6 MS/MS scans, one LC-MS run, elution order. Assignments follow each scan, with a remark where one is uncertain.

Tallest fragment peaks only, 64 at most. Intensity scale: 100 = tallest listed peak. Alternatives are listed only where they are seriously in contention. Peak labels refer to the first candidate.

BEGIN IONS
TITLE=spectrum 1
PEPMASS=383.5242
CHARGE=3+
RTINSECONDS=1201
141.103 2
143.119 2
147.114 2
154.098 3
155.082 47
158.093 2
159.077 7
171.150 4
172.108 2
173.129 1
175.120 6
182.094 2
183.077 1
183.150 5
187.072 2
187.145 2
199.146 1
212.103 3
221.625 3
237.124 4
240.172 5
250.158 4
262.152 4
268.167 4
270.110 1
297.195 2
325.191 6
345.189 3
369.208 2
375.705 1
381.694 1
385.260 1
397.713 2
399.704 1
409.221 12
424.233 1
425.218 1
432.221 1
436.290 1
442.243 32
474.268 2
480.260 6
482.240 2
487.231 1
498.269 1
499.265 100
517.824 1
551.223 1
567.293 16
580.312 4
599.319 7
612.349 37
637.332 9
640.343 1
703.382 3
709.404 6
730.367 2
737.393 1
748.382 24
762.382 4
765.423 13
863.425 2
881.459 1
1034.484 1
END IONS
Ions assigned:
| m/z | ion |
|---|---|
| 147.114 | y1 +K |
| 498.269 | y4 +E(me)HA |
| 599.319 | y5 +T |
| 762.382 | y6 +Y |
| 381.694 | y6++ |
| 863.425 | y7 +T |
| 432.221 | y7++ |
| 187.072 | b2 +DA |
| 480.260 | y4-H2O |
| 159.077 | a2 |
Leading candidate: DAVTYTE(me)HAK - 0.30 or DAVTYTEHAK(me) - 0.10
Positional isomers that this scan does not fully resolve.

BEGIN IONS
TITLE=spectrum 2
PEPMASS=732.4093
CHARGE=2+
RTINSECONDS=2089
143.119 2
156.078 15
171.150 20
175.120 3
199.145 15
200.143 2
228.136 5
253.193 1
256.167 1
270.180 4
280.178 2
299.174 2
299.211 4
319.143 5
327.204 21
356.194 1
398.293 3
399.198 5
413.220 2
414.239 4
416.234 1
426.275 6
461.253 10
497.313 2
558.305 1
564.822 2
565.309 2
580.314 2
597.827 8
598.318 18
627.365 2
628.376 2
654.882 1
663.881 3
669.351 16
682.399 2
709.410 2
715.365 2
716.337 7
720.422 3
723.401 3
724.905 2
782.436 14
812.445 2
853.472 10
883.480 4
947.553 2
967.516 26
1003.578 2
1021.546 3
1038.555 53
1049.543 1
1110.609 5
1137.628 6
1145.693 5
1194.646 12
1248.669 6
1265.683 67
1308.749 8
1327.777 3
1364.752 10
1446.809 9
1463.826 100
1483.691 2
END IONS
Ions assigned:
| m/z | ion |
|---|---|
| 156.078 | y1 +H |
| 319.143 | y2 +Y |
| 461.253 | y3 +K(me) |
| 598.318 | y4 +H |
| 669.351 | y5 +A |
| 782.436 | y6 +L |
| 853.472 | y7 +A |
| 967.516 | y8 +N |
| 1038.555 | y9 +A |
| 1137.628 | y10 +V |
| 1194.646 | y11 +G |
| 597.827 | y11++ |
| 1265.683 | y12 +A |
| 1364.752 | y13 +V |
| 199.145 | b2 +VV |
| 270.180 | b3 +A |
| 327.204 | b4 +G |
| 426.275 | b5 +V |
| 497.313 | b6 +A |
| 682.399 | b8 +NA |
| 1003.578 | b11 +LAH |
| 1145.693 | b12 +K(me) |
| 1308.749 | b13 +Y |
| 654.882 | b13++ |
| 1248.669 | y12-NH3 |
| 171.150 | a2 |
| 299.211 | a4 |
| 723.401 | precursor-H2O++ |
| 1463.826 | precursor |
| 228.136 | internal VAG |
| 256.167 | internal ALA |
| 280.178 | internal HK(me) |
| 299.174 | internal NAL |
| 356.194 | internal VANA |
Leading candidate: VVAGVANALAHK(me)YH - 0.90
Modified residues: methylation on K12
Molecular formula: C67H106N20O17
Theoretical neutral mass: 1462.8045 Da
Matched intensity: 85%
Order not shown by the fragments: none

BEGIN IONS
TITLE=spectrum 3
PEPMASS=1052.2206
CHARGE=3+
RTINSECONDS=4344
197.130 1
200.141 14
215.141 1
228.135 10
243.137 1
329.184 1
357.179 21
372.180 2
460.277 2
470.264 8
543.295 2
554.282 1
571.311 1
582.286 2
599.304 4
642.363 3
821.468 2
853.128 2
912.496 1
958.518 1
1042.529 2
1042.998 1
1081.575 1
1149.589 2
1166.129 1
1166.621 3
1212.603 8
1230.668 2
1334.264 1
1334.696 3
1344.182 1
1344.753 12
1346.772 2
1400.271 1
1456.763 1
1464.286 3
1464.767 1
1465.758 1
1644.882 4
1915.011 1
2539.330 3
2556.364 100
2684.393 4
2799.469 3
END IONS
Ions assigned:
| m/z | ion |
|---|---|
| 460.277 | y4 |
| 1344.753 | y12 |
| 1644.882 | y16 |
| 1915.011 | y19 +AQA |
| 1166.129 | y23++ |
| 2556.364 | y26 +PGA |
| 1464.286 | y29++ +ELE |
| 228.135 | b2 +(cam)-GL |
| 357.179 | b3 +E |
| 470.264 | b4 +L |
| 599.304 | b5 +E |
| 1149.589 | b23++ |
| 1230.668 | y11-NH3 |
| 2539.330 | y26-NH3 |
| 1334.696 | y27-NH3++ |
| 200.141 | a2 |
| 329.184 | a3 |
| 571.311 | a5 |
| 215.141 | internal LE-CO |
| 243.137 | internal LE |
| 372.180 | internal ELE |
| 543.295 | internal PGAGLF |
| 1166.621 | y23++ iso1 |
Leading candidate: (cam)-GLELEPGAGLFVAQAGGADPDKFQGVIAELK - 0.35

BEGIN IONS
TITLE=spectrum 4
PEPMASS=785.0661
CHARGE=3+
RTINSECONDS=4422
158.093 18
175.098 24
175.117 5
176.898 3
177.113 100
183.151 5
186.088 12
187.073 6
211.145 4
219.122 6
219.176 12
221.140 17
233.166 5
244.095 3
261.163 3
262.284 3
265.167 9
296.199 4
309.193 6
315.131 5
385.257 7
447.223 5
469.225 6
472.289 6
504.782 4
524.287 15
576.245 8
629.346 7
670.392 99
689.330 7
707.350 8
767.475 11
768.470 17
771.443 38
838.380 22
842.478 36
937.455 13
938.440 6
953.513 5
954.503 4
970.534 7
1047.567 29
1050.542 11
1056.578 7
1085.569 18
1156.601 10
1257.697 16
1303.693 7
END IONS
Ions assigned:
| m/z | ion |
|---|---|
| 175.117 | y1 +R |
| 385.257 | y3 +PI |
| 472.289 | y4 +S |
| 670.392 | y6 +PT |
| 771.443 | y7 +T |
| 842.478 | y8 +A |
| 970.534 | y9 +Q |
| 1085.569 | y10 +D |
| 1156.601 | y11 +A |
| 1303.693 | y12 +F |
| 186.088 | b2 +(cam)-GA |
| 707.350 | b7 |
| 838.380 | b8 +M |
| 937.455 | b9 +V |
| 1050.542 | b10 +L |
| 953.513 | y9-NH3 |
| 576.245 | b6-H2O |
| 689.330 | b7-H2O |
| 158.093 | a2 |
| 183.151 | internal PI-CO |
| 187.073 | internal AD |
| 211.145 | internal PI |
| 233.166 | internal LF-CO |
| 244.095 | internal DQ |
| 261.163 | internal LF |
| 315.131 | internal ADQ |
| 447.223 | internal LFAD |
Leading candidate: (cam)-GAGSYTIMVLFADQATPTSPIR - 0.50

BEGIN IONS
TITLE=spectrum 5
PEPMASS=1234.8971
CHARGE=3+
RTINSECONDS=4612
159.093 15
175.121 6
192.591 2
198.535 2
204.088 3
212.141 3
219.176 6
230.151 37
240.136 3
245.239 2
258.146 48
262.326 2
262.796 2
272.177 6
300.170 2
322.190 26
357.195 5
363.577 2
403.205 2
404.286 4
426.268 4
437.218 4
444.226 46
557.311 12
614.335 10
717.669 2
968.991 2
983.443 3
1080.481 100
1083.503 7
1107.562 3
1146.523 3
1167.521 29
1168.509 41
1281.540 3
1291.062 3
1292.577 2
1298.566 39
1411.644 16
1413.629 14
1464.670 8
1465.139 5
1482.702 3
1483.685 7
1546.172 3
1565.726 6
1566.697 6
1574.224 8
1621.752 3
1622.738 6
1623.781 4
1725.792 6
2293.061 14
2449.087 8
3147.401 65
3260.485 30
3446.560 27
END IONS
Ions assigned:
| m/z | ion |
|---|---|
| 175.121 | y1 +R |
| 322.190 | y2 +F |
| 437.218 | y3 +D |
| 983.443 | y8 |
| 1080.481 | y9 +P |
| 1167.521 | y10 +S |
| 1298.566 | y11 +M |
| 1411.644 | y12 +L |
| 1482.702 | y13 +A |
| 258.146 | b2 +(cam)-SL |
| 444.226 | b3 +W |
| 557.311 | b4 +I |
| 614.335 | b5 +G |
| 1146.523 | b22++ |
| 1281.540 | y11-NH3 |
| 1464.670 | y13-H2O |
| 1621.752 | y31-NH3++ |
| 240.136 | b2-H2O |
| 230.151 | a2 |
| 272.177 | internal LW-CO |
| 300.170 | internal LW |
| 357.195 | internal WIG |
| 403.205 | internal ALMS |
| 159.093 | Imm-W |
Leading candidate: (cam)-SLWIGYSFLMHTGAGDQGGGQALMSPGSC(cam)LEDFR - 0.35

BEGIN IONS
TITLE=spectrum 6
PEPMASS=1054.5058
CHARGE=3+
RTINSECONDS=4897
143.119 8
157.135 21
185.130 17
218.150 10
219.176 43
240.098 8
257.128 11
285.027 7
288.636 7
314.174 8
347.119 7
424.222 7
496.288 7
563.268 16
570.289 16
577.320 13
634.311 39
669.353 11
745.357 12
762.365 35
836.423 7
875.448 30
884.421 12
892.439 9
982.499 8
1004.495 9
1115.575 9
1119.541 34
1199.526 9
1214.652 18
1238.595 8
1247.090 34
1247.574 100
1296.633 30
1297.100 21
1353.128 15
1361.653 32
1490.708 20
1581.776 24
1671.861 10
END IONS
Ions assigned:
| m/z | ion |
|---|---|
| 218.150 | y2 +AK |
| 563.268 | y5 +TED |
| 634.311 | y6 +A |
| 762.365 | y7 +Q |
| 875.448 | y8 +L |
| 1004.495 | y9 +E |
| 1119.541 | y10 +D |
| 1361.653 | y12 +LE |
| 1490.708 | y13 +E |
| 1247.090 | y21++ |
| 1296.633 | y22++ +V |
| 185.130 | b2 +AL |
| 314.174 | b3 +E |
| 570.289 | b5 +QQ |
| 669.353 | b6 +V |
| 1671.861 | b14 |
| 836.423 | b14++ |
| 1238.595 | y21-NH3++ |
| 424.222 | b4-H2O |
| 892.439 | b15-NH3++ |
| 157.135 | a2 |
| 257.128 | internal QQ |
Leading candidate: ALEQQVEEMK(me)TQLEELEDELQATEDAK - 0.25 or ALEQQVEEMKTQLE(me)ELEDELQATEDAK - 0.05 or ALEQQVE(me)EMKTQLEELEDELQATEDAK - 0.05 or ALEQQVEE(me)MKTQLEELEDELQATEDAK - 0.05
Positional isomers that this scan does not fully resolve.

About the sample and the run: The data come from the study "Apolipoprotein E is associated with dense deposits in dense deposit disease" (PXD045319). Organism(s): Homo sapiens. The study compares the glomerular proteome of two forms of C3 glomerulopathy, dense deposit disease and C3 glomerulonephritis, to explain why deposits appear dense only in dense deposit disease. Glomeruli were laser-microdissected from kidney biopsies of patient cases and controls and analysed by label-free LC-MS/MS. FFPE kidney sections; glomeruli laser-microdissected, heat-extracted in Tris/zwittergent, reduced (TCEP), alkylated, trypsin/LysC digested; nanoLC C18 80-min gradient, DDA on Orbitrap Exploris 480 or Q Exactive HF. Experimental condition: material: laser-microdissected glomeruli (FFPE kidney biopsy); clinical group: dense deposit disease. Protein digestion was performed with trypsin.